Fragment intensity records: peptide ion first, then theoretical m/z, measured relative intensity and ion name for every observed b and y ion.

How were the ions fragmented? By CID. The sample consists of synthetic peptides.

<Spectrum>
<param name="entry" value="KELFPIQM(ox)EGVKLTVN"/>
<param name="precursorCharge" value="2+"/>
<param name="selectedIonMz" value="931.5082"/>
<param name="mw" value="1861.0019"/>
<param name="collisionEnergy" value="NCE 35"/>
<Mz>258.145 333.177 371.229 430.248 446.261 502.268 518.297 574.356 595.300 615.350 624.337 644.834 672.863 673.424 708.881 728.434 730.446 746.397 765.423 802.939 815.947 856.493 859.488 865.482 867.461 1003.528 1006.524 1132.571 1134.582 1189.592 1247.666 1288.661 1344.719 1416.755 1491.788 1529.840 1604.872 1630.887 1729.956 1733.914</Mz>
<int>4 10 111 7 39 22 764 197 16 88 11 10 163 163 54 307 118 123 335 65 503 638 78 1000 149 77 86 205 78 48 34 586 899 157 130 50 40 12 2 19</int>
<annotation>"b2" "y3" "b3" "y8^2" "y4" "b8^2" "b4" "y5" "b10^2" "b5" "y11^2" "b11^2" "y12^2" "y6" "b12^2" "b6" "y7" "y13^2" "b13^2" "y14^2" "b14^2" "b7" "y8" "b15^2" "y15^2" "b8" "y9" "b9" "y10" "b10" "y11" "b11" "y12" "b12" "y13" "b13" "y14" "b14" "b15" "y15"</annotation>
</Spectrum>

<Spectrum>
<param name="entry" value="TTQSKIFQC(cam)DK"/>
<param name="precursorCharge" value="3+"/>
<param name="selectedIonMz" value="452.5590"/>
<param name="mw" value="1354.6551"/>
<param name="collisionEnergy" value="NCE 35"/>
<Mz>147.113 203.103 262.140 273.648 275.618 330.190 331.161 349.152 403.724 405.694 418.193 422.170 467.753 469.742 513.258 546.288 547.769 550.229 577.287 605.282 627.811 659.372 697.297 806.441 810.381 934.499 938.476 1025.508</Mz>
<int>9 152 11 7 5 6 10 36 19 41 12 69 4 34 287 28 32 63 1000 31 187 17 37 4 9 2 1 2</int>
<annotation>"y1" "b2" "y2" "b5^2" "y4^2" "b6^2" "b3" "y5^2" "b7^2" "y6^2" "b4" "y3" "b8^2" "y7^2" "y8^2" "b5" "b9^2" "y4" "y9^2" "b10^2" "y10^2" "b6" "y5" "b7" "y6" "b8" "y7" "y8"</annotation>
</Spectrum>

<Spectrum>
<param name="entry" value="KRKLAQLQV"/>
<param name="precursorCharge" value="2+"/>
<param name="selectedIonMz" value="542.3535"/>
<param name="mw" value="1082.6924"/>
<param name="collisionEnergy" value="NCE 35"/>
<Mz>246.145 285.203 299.213 359.229 363.243 400.255 413.298 419.785 478.306 483.814 487.287 526.382 558.325 597.419 671.409 725.478 799.504 838.562 955.605 966.621</Mz>
<int>53 20 17 25 15 3 27 73 73 1000 14 36 6 40 7 109 26 171 8 1</int>
<annotation>"y2" "b2" "b5^2" "y3" "b6^2" "y7^2" "b3" "b7^2" "y8^2" "b8^2" "y4" "b4" "y5" "b5" "y6" "b6" "y7" "b7" "y8" "b8"</annotation>
</Spectrum>

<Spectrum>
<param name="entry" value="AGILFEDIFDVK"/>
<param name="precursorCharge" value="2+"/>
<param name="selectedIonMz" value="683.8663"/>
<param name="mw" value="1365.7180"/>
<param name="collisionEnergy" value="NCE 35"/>
<Mz>242.150 246.181 355.234 361.208 502.302 506.753 508.277 563.295 619.837 621.361 631.345 648.348 736.388 746.372 859.456 865.430 1006.524 1012.499 1121.551 1125.583 1220.620 1238.667 1295.688</Mz>
<int>155 98 191 199 213 11 256 61 104 71 135 13 243 56 157 613 178 1000 187 376 135 4 1</int>
<annotation>"b3" "y2" "b4" "y3" "b5" "y8^2" "y4" "y9^2" "y10^2" "y5" "b6" "y11^2" "y6" "b7" "b8" "y7" "b9" "y8" "b10" "y9" "b11" "y10" "y11"</annotation>
</Spectrum>

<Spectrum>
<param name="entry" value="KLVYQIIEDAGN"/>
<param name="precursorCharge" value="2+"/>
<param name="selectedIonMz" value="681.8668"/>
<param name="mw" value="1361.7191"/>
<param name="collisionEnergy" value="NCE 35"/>
<Mz>190.082 242.186 261.119 341.255 373.234 376.146 494.297 504.318 505.189 551.811 587.329 615.840 618.273 632.377 731.357 745.461 858.545 859.416 987.587 1022.479 1102.614 1121.547 1173.651 1230.673 1234.631</Mz>
<int>1 37 71 211 27 184 43 256 539 166 153 436 616 287 247 696 1000 608 565 381 224 38 553 418 46</int>
<annotation>"y2" "b2" "y3" "b3" "b6^2" "y4" "b8^2" "b4" "y5" "b9^2" "b10^2" "b11^2" "y6" "b5" "y7" "b6" "b7" "y8" "b8" "y9" "b9" "y10" "b10" "b11" "y11"</annotation>
</Spectrum>

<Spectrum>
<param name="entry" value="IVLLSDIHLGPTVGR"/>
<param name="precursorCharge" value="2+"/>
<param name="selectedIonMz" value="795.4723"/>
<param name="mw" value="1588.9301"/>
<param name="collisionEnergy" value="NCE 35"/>
<Mz>232.140 326.244 331.209 350.211 418.741 432.257 439.328 446.269 475.283 526.360 529.309 531.321 532.796 576.312 586.331 630.372 632.854 641.387 689.396 699.415 708.417 738.930 754.471 836.474 891.530 949.558 1004.614 1061.635 1064.585 1151.617 1158.688 1259.736 1264.701 1358.804 1377.785 1415.826 1476.853</Mz>
<int>18 110 13 3 22 13 38 14 30 23 235 6 16 70 1000 13 209 190 576 465 15 141 103 623 347 485 542 170 175 418 5 12 120 61 65 14 1</int>
<annotation>"y2" "b3" "y3" "y7^2" "y8^2" "y4" "b4" "b8^2" "y9^2" "b5" "y5" "b10^2" "y10^2" "y11^2" "y6" "b12^2" "y12^2" "b6" "y13^2" "y7" "b14^2" "y14^2" "b7" "y8" "b8" "y9" "b9" "b10" "y10" "y11" "b11" "b12" "y12" "b13" "y13" "b14" "y14"</annotation>
</Spectrum>

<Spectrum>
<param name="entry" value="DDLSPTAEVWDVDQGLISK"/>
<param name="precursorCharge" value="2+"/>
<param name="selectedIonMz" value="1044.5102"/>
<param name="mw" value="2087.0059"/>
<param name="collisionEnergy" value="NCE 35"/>
<Mz>344.145 347.229 431.177 460.313 517.334 528.230 580.801 629.278 630.335 645.393 700.315 730.375 760.420 829.357 829.425 859.488 872.941 928.426 929.483 974.515 986.997 1114.505 1160.595 1229.532 1259.663 1328.600 1388.706 1443.627 1459.743 1560.790 1571.686 1628.708 1657.843 1741.792 1744.875 1854.876 1857.959 1941.908</Mz>
<int>19 64 58 19 176 38 19 69 37 243 124 68 851 743 743 359 253 419 280 589 74 228 1000 195 356 479 323 104 152 33 217 25 267 64 21 102 14 27</int>
<annotation>"b3" "y3" "b4" "y4" "y5" "b5" "y10^2" "b6" "y11^2" "y6" "b7" "y13^2" "y7" "b8" "y15^2" "y8" "y16^2" "b9" "y17^2" "y9" "y18^2" "b10" "y10" "b11" "y11" "b12" "y12" "b13" "y13" "y14" "b14" "b15" "y15" "b16" "y16" "b17" "y17" "b18"</annotation>
</Spectrum>